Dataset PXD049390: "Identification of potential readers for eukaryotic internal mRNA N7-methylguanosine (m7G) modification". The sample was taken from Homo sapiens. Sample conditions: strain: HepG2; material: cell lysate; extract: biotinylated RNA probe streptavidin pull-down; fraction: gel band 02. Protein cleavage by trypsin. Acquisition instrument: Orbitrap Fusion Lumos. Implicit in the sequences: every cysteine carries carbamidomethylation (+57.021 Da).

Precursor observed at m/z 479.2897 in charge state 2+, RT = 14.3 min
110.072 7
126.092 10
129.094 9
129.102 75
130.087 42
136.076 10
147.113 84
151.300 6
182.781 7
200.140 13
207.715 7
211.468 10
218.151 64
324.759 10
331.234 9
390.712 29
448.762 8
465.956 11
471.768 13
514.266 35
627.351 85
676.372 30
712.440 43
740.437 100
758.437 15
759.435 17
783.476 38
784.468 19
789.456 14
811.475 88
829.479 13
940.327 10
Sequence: VREEILAK
Probability correct: 75%
Labelled peaks: 129.10 y1-H2O | 130.09 y1-NH3 | 147.11 y1 | 200.14 y2-H2O | 218.15 y2 | 331.23 y3 | 514.27 b4 | 627.35 b5 | 712.44 a6 | 740.44 b6 | 783.48 a7 | 811.48 b7